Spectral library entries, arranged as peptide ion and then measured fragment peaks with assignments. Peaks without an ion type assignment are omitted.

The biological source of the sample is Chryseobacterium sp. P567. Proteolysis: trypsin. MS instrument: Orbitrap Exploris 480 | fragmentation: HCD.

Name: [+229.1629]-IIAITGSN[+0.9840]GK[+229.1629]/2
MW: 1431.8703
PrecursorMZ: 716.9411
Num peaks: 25
230.170 999 cleaved tag
315.259 363 a1
343.254 666 b1
376.276 239 y1
428.343 62 a2
433.297 835 y2
456.338 456 b2
499.380 45 a3
527.375 586 b3
548.325 102 y3
612.464 48 a4
635.357 92 y4
640.460 295 b4
692.378 261 y5
707.940 64 prec-18(2+)
708.432 35 prec-17(2+)
741.508 135 b5
793.424 484 y6
798.525 47 b6
885.558 52 b7
906.508 251 y7
959.533 27 y8-18
977.545 414 y8
1000.587 249 b8
1090.630 381 y9
How sure: firm, 99%